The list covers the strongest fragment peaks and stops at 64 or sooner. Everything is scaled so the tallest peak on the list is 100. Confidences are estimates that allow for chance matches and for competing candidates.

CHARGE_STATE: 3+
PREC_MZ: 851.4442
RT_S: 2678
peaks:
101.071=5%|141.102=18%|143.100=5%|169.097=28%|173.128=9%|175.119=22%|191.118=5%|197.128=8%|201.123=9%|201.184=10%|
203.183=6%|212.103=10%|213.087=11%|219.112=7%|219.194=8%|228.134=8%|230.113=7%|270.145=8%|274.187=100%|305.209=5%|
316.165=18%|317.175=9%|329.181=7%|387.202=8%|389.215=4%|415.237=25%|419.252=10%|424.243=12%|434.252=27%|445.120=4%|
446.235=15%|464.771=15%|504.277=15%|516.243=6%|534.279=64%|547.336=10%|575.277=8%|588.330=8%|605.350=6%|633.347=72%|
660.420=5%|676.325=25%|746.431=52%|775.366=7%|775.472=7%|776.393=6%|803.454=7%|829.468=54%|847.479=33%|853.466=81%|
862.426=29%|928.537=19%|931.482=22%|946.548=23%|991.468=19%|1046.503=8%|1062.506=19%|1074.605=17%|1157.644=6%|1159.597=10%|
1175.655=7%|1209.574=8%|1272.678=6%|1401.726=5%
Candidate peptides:
1) [+304.2054]-NDVITVQTPAFAESVTEGDVR	0.99
Modifications: an iTRAQ 8-plex tag on the N-terminus
Mass error: +1.4 ppm
Share of listed intensity explained: 69%
Bond coverage: 18 of 20
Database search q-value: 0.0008
Precursor neutral mass: 2551.311 Da
Residues whose order the peaks leave open: P9-A10, S14-V15
Peak annotations: imm. Q (101.071) | int PA-CO (141.102) | int PA (169.097) | int TV-CO (173.128) | y1 (175.119) | int AF-CO (191.118) | int TV (201.123) | int QT-H2O (212.103) | int AF (219.112) | int VQ (228.134) | int QT (230.113) | int TPA (270.145) | y2 (274.187) | cleaved tag (305.209) | int PAF (316.165) | int TVQ (329.181) | int PAFA (387.202) | y3 (389.215) | b1 (419.252) | y4 (446.235) | int PAFAE (516.243) | b2 (534.279) | y5 (575.277) | a3 (605.350) | b3 (633.347) | y6 (676.325) | b4 (746.431) | b5-H2O (829.468) | b5 (847.479) | y8 (862.426) | b6-H2O (928.537) | b6 (946.548) | y9 (991.468) | y10 (1062.506) | b7 (1074.605) | b8-H2O (1157.644) | b8 (1175.655) | y11 (1209.574)

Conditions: The sample comes from Rattus rattus. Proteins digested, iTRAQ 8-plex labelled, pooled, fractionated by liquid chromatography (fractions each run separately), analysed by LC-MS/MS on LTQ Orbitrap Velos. Recorded for this sample: material: INS-1E insulinoma cells; strain: INS-1E. Digestion was done with trypsin. The mass spectrometer used was LTQ Orbitrap Velos, with HCD as the fragmentation method.